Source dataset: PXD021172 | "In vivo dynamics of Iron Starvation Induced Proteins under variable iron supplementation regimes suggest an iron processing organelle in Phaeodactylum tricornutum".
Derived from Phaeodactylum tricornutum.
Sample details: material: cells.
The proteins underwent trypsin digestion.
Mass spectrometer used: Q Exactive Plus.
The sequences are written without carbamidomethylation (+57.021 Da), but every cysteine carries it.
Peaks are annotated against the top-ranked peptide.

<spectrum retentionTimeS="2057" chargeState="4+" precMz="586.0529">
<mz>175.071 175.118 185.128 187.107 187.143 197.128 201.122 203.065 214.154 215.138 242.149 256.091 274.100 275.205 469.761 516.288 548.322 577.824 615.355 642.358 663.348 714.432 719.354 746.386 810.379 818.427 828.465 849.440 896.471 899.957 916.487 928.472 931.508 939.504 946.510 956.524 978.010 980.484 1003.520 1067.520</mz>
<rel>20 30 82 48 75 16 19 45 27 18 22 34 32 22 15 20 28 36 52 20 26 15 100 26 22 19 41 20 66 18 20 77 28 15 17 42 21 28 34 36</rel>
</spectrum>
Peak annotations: 275.205 [y2 +KK] | 548.322 [y4 +CL] | 663.348 [y5 +D] | 810.379 [y6 +M[Oxidation]] | 980.484 [y8 +GL] | 1067.520 [y9 +S] | 849.440 [y14 2+] | 899.957 [y15 2+ +T] | 928.472 [y16 2+ +G] | 978.010 [y17 2+ +V] | 185.128 [b2 +LA] | 746.386 [y6-CH4SO] | 916.487 [y8-CH4SO] | 1003.520 [y9-CH4SO] | 896.471 [y16-CH4SO 2+] | 256.091 [int ASD-H2O] | 274.100 [int ASD]
Match: LASDVGTGK[Trimethyl]QQFSGLM[Oxidation]DCLKK (0.80)
Precursor neutral mass: 2340.182 Da